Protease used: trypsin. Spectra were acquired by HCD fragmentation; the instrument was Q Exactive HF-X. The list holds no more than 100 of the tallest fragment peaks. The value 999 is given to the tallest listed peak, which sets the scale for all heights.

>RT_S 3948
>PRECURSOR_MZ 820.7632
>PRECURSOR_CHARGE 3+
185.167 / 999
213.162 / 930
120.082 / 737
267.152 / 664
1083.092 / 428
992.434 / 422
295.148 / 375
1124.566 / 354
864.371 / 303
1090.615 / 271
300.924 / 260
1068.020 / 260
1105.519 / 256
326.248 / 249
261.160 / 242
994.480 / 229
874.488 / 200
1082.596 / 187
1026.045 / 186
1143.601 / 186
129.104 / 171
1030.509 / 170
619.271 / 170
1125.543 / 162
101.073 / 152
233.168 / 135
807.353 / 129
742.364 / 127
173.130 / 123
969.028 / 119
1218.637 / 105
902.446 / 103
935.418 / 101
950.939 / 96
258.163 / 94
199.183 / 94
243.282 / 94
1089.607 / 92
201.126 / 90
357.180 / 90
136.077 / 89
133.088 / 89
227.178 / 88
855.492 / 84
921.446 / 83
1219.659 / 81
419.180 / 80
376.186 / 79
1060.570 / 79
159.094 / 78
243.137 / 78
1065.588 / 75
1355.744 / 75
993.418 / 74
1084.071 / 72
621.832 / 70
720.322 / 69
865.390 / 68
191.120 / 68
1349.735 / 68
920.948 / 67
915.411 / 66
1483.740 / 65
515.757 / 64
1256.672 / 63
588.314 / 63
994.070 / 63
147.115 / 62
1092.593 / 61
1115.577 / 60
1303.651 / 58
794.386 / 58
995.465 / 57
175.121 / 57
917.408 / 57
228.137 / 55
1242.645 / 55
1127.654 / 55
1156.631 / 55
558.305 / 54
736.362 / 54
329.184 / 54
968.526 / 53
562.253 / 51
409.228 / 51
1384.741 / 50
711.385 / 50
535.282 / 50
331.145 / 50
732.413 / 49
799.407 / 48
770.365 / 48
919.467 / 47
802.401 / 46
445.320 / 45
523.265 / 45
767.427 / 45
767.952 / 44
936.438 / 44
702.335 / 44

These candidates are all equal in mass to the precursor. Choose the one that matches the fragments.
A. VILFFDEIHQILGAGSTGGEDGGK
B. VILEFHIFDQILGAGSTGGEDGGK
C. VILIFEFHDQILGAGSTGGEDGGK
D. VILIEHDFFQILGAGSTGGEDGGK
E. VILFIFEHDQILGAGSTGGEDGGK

Answer: A (VILFFDEIHQILGAGSTGGEDGGK).

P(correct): 99%
What each peak is:
101.07  Imm-Q
120.08  Imm-F
129.10  y1-H2O
147.12  y1
185.17  a2
199.18  IL-CO internal
213.16  b2
227.18  IL internal
243.14  EI internal
261.16  y3
267.15  FF-CO internal
295.15  FF internal
326.25  b3
376.19  y4
562.25  y6
619.27  y7
621.83  b10^2+
720.32  y8
742.36  y16^2+
807.35  y9
864.37  y10
917.41  y11-H2O
920.95  y19^2+
921.45  y19^2+ 13C
935.42  y11
992.43  y12
994.48  y20^2+
1068.02  y21^2+
1105.52  y13
1124.57  y22^2+
1242.65  b10
1355.74  b11
1483.74  y16